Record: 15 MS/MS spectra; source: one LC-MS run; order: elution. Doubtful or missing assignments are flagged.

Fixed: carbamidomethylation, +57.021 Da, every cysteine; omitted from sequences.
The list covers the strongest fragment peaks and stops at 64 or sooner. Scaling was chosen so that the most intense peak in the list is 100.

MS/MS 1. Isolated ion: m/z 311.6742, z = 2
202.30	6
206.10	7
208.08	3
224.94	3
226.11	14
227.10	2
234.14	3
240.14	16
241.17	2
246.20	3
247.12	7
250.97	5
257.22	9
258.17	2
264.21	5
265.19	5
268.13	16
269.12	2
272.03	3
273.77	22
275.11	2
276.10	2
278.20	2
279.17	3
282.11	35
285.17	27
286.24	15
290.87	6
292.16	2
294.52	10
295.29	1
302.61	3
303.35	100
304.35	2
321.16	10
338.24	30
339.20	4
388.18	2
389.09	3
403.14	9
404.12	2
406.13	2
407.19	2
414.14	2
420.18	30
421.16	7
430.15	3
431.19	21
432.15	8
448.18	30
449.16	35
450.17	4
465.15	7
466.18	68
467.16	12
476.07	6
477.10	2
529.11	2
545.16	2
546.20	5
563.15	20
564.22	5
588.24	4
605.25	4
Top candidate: unassigned

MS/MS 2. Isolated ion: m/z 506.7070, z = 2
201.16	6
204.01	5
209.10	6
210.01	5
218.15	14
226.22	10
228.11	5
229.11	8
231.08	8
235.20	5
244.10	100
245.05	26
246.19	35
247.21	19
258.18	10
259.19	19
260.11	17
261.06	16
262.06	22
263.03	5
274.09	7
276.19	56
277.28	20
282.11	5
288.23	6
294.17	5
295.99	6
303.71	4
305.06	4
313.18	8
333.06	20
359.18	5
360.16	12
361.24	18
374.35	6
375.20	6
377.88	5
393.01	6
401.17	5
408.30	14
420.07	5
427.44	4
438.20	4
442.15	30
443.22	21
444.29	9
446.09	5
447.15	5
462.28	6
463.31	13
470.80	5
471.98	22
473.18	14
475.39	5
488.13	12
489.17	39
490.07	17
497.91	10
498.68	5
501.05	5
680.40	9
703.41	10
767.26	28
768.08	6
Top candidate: no peptide assigned

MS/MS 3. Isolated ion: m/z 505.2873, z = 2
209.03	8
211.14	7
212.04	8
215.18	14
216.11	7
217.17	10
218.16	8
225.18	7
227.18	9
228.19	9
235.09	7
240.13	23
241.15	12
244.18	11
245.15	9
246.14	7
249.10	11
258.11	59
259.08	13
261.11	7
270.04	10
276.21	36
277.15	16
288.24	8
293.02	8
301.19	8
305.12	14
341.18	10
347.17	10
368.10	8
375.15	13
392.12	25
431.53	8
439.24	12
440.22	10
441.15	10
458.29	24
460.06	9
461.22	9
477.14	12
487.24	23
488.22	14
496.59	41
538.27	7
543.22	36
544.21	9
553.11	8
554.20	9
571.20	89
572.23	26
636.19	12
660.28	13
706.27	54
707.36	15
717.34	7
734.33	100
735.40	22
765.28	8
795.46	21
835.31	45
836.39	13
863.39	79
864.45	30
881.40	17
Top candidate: RLTSLYEK
Assignment confidence: fair
Fragment assignments:
* 734.33 = b6
* 571.20 = b5
* 863.39 = b7
* 496.59 = precursor-H2O++
* 276.21 = y2
* 864.45 = b7 M+1
* 572.23 = b5 M+1
* 458.29 = b4
* 735.40 = b6 M+1
* 439.24 = y3
* 270.04 = b2
* 554.20 = b5-NH3
* 553.11 = b5-H2O
* 717.34 = b6-NH3

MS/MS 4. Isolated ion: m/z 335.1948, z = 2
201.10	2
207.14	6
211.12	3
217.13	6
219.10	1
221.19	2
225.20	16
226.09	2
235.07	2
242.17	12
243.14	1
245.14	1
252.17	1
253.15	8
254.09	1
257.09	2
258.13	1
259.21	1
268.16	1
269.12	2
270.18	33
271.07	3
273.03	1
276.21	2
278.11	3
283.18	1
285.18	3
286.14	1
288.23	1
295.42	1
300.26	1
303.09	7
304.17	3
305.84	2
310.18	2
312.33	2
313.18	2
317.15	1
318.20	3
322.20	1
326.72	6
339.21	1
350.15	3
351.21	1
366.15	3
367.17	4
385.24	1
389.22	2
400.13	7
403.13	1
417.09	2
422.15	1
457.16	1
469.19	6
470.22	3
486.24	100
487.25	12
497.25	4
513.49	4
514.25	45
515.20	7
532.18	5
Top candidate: no reliable match

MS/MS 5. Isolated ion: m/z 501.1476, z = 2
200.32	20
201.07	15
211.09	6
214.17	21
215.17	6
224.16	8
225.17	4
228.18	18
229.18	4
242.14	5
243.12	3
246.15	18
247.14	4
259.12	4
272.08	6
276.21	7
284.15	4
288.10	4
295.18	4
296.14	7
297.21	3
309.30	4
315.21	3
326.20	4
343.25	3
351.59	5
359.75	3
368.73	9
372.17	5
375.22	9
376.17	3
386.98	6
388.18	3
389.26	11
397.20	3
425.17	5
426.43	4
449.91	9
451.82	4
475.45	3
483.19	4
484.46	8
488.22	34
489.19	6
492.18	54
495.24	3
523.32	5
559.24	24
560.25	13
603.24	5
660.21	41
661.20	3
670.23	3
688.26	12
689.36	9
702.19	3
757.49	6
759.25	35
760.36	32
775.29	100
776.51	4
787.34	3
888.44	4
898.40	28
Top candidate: no reliable match

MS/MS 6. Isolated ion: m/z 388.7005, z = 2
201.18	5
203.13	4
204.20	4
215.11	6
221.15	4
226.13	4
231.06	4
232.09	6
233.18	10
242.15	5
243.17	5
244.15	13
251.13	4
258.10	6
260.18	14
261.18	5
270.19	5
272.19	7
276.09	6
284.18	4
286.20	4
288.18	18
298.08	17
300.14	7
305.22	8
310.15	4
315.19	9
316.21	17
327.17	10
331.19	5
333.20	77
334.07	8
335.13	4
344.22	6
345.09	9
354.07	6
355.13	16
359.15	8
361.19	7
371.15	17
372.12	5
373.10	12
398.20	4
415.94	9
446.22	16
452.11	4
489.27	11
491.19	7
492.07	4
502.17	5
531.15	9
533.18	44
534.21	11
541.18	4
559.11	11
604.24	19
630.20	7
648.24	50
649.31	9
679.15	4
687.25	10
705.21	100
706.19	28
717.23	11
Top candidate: AGDSLWK
Assignment confidence: good
Theoretical neutral mass: 775.3865 Da; Mass error: -0.0 ppm; Explained intensity: 49%
Fragment assignments:
* 705.21 = y6
* 333.20 = y2
* 648.24 = y5
* 533.18 = y4
* 706.19 = y6 M+1
* 446.22 = y3
* 244.15 = b3
* 534.21 = y4 M+1
* 687.25 = y6-H2O
* 649.31 = y5 M+1
* 315.19 = y2-H2O
* 331.19 = b4
* 226.13 = b3-H2O

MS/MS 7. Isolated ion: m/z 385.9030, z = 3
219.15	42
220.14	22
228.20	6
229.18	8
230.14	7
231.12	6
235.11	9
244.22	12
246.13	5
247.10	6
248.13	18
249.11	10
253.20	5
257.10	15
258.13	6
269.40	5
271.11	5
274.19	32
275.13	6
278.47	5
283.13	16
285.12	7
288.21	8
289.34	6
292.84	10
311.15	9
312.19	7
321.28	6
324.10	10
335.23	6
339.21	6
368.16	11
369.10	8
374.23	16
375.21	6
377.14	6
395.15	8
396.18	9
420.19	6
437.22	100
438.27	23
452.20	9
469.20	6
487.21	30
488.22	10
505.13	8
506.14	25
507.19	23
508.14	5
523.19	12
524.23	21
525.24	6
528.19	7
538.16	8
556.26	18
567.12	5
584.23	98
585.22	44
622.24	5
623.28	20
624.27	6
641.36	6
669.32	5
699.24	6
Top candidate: LRAQSILQAR
Assignment confidence: fair
Fragment assignments:
* 487.21 = y4
* 556.26 = b5
* 374.23 = y3
* 244.22 = y4++
* 324.10 = b3-NH3
* 488.22 = y4 M+1
* 235.11 = b4++
* 452.20 = b4-NH3
* 375.21 = y3 M+1
* 246.13 = y2

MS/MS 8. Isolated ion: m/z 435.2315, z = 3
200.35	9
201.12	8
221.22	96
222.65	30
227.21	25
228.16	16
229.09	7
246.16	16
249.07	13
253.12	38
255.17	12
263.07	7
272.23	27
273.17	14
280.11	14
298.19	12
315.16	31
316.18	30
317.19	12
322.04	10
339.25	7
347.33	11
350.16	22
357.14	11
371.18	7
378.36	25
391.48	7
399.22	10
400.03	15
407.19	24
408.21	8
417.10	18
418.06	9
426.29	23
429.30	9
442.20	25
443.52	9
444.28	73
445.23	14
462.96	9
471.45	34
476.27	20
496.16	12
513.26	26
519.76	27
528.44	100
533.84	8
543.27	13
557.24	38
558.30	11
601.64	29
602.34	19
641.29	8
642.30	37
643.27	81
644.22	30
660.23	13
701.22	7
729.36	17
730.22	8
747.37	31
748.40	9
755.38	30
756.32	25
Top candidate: unassigned

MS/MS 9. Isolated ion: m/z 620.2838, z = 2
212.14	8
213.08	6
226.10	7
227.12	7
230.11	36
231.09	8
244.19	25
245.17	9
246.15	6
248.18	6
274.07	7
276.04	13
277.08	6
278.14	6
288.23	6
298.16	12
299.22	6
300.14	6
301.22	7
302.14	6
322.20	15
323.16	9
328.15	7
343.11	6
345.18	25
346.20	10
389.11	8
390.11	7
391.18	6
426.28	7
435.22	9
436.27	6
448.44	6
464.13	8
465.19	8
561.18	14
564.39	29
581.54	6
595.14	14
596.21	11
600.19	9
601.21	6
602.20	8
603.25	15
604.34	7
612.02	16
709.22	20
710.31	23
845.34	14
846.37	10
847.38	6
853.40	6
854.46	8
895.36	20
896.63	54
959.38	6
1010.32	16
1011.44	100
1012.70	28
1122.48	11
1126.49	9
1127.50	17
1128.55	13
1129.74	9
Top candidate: TQDWNCLFR
Assignment confidence: good
Theoretical neutral mass: 1238.5502 Da; Mass error: +2.3 ppm; Explained intensity: 23%
Fragment assignments:
* 230.11 = b2
* 345.18 = b3
* 709.22 = y5
* 895.36 = y6
* 1010.32 = y7
* 322.20 = y2
* 595.14 = y4
* 298.16 = y4++
* 435.22 = y3
* 212.14 = b2-H2O
* 328.15 = b3-NH3
* 448.44 = y6++

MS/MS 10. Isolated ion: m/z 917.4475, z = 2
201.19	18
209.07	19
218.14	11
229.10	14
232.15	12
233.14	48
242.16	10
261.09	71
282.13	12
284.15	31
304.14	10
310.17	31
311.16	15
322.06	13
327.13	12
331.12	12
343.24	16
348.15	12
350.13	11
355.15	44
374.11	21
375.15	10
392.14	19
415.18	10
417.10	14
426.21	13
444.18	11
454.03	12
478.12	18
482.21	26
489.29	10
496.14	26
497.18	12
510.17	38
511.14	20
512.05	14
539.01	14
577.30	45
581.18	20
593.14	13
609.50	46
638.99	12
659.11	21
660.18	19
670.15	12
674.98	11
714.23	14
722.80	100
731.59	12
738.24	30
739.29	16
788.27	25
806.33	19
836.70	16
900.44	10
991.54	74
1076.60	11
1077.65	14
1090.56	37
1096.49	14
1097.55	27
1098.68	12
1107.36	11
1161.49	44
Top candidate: no confident match

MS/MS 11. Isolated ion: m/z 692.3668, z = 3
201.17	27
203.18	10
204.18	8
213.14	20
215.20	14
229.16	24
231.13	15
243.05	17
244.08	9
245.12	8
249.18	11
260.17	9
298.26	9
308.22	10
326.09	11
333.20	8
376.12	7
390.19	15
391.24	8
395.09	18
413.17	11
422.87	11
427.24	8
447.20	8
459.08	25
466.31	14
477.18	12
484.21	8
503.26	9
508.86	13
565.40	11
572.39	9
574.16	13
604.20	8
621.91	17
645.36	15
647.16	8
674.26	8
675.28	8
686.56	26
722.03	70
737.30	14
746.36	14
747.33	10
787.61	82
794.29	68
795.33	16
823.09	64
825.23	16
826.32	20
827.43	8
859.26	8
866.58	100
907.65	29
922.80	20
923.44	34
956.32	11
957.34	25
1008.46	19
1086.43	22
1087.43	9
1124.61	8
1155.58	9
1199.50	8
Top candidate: ETLSAMAEILGDREIAVTR
Assignment confidence: firm
Theoretical neutral mass: 2074.0729 Da; Mass error: +2.8 ppm; Explained intensity: 40%
Fragment assignments:
* 866.58 = y16++
* 787.61 = y14++
* 722.03 = y13++
* 823.09 = y15++
* 923.44 = y17++
* 213.14 = b2-H2O
* 621.91 = y11++
* 231.13 = b2
* 508.86 = y9++
* 565.40 = y10++
* 422.87 = y7++
* 326.09 = b3-H2O
* 413.17 = b4-H2O
* 203.18 = a2
* 484.21 = b5-H2O

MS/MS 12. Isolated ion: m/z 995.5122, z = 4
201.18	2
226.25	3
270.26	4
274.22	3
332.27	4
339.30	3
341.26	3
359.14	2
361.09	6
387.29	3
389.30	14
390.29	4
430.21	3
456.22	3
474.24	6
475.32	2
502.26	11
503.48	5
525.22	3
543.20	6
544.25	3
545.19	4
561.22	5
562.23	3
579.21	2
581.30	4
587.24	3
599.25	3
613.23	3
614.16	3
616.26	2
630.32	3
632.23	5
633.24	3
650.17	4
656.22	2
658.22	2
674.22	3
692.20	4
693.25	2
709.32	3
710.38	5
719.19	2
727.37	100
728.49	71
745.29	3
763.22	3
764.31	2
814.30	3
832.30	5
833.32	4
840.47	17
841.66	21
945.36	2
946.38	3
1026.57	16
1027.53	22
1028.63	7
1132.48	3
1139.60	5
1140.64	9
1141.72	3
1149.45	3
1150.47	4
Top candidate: no reliable match

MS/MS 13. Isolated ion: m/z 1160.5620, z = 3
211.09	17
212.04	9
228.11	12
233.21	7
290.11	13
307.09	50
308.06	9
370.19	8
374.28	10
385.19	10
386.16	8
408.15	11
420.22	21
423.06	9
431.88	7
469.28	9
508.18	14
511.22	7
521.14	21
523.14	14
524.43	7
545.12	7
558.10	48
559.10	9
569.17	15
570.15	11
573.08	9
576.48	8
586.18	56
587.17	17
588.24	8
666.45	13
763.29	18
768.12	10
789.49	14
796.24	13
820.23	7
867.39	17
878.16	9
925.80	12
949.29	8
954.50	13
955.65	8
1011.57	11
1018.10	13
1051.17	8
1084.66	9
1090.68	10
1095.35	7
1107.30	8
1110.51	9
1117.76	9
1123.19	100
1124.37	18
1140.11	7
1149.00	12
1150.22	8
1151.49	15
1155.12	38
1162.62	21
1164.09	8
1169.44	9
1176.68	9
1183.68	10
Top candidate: YNGGGHPLASGASIYSWDEADRILADLETLCK
Assignment confidence: good
Theoretical neutral mass: 3478.6463 Da; Mass error: +5.1 ppm; Explained intensity: 39%
Fragment assignments:
* 586.18 = b6
* 307.09 = y2
* 558.10 = a6
* 420.22 = y3
* 521.14 = y4
* 763.29 = y6
* 587.17 = b6 M+1
* 867.39 = b9
* 569.17 = b6-NH3
* 1151.49 = b13-H2O
* 796.24 = b8
* 1018.10 = y17++
* 954.50 = b10
* 290.11 = y2-NH3
* 1011.57 = b11 or y27+++
* 1169.44 = b13
* 949.29 = y8
* 955.65 = b10 M+1

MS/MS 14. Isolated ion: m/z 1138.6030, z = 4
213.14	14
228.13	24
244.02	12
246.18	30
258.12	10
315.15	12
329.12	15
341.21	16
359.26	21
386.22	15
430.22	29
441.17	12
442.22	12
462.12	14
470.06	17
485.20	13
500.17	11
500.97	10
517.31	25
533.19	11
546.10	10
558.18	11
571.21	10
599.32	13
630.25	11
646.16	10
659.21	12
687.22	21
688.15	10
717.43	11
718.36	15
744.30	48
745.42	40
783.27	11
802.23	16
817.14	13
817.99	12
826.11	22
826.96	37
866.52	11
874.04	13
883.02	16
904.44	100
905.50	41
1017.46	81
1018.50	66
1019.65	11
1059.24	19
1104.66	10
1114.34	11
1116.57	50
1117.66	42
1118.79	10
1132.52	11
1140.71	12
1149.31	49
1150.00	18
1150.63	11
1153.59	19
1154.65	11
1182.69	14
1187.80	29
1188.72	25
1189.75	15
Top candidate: unidentified

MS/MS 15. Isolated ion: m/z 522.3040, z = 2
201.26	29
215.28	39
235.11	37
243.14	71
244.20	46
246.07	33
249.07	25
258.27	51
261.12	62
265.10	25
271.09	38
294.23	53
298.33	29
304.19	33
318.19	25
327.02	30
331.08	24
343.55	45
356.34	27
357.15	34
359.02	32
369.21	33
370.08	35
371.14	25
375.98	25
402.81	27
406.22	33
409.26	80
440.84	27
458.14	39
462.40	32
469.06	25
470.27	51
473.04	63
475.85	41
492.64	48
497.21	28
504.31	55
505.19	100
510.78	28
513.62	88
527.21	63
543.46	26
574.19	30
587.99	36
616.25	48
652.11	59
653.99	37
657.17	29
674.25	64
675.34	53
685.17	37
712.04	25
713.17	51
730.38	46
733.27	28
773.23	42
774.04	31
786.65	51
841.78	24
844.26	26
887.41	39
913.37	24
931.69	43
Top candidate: unassigned

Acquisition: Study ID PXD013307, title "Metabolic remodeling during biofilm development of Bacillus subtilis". Derived from Bacillus subtilis subsp. subtilis NCIB 3610 = ATCC 6051 = DSM 10. Sample conditions: strain: NCIB 3610; material: pellicle biofilm cells; time: 28 h. Proteolytic enzyme: trypsin. Frag. method: HCD. Low-resolution MS/MS; allow 0.5 m/z on fragment masses.